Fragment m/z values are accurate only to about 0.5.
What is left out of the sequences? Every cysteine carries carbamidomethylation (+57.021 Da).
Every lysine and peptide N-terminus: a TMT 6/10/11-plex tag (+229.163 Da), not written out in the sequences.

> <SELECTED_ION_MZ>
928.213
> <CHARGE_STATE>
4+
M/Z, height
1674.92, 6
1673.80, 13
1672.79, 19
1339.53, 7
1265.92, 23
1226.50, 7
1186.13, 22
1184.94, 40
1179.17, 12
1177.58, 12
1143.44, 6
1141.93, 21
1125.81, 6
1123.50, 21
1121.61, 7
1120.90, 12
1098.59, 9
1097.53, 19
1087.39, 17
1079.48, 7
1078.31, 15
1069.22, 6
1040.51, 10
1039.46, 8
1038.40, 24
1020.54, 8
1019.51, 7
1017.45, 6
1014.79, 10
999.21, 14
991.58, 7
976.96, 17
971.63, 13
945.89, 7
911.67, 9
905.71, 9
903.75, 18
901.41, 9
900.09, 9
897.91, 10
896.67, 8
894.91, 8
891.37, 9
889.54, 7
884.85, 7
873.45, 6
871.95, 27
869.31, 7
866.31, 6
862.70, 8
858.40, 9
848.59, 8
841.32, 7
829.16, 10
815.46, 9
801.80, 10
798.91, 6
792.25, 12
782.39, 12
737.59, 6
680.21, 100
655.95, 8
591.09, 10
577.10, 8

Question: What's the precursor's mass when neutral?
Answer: 3708.823 Da, which is the difference m/z − 1.00728 multiplied by 4.

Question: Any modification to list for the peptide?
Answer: No, none to report.

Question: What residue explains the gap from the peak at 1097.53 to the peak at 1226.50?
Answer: Between the peaks lies a gap of 128.97, matching glutamate (E), for which the residue mass is 129.04.

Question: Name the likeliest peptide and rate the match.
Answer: {"LYACISSRPGQSGRCDGYILEGEELAFYLR": "99%"}

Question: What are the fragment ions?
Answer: 782.39 (y6) | 911.67 (y7) | 1040.51 (y8) | 1097.53 (y9) | 1226.50 (y10) | 1339.53 (y11) | 1672.79 (y14) | 1265.92 (y22²⁺) | 1123.50 (y29³⁺) | 737.59 (b4) | 591.09 (b8²⁺) | 1019.51 (b16²⁺) | 680.21 (b16³⁺) | 871.95 (b21³⁺) | 976.96 (b24³⁺) | 1014.79 (b25³⁺) | 1038.40 (b26³⁺) | 1087.39 (b27³⁺) | 1098.59 (y9+i) | 1673.80 (y14+i)

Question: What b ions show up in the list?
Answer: b4, b8, b16, b21, b24, b25, b26 and b27.